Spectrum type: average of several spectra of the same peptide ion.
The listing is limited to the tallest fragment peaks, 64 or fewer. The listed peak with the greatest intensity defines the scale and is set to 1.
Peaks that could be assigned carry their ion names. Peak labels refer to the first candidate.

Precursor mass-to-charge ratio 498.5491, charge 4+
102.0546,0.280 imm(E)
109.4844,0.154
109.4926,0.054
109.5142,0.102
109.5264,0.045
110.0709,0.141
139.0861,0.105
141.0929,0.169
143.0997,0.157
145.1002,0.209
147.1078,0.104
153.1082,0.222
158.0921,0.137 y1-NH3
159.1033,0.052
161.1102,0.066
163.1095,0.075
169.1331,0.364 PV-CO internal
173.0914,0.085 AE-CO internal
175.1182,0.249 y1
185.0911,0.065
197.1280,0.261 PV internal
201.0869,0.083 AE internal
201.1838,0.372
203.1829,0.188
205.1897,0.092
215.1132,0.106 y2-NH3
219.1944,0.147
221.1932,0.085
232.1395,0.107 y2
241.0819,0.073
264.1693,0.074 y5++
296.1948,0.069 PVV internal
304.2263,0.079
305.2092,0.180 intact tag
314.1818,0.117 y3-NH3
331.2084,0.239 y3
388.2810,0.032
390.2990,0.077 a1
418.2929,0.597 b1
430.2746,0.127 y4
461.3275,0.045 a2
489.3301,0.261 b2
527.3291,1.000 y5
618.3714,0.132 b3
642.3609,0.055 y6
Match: (+304.21)-LAEEGK(+304.21)LDPVVGR
Certainty: 99%
Next best: -
Modifications: an iTRAQ 8-plex tag on the N-terminus and an iTRAQ 8-plex tag on K6
Theoretical neutral mass: 1990.1672 Da
Explained intensity: 63%
Order not shown by the fragments: E4-L7

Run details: Biological source: Arabidopsis thaliana. The fragmentation method was HCD.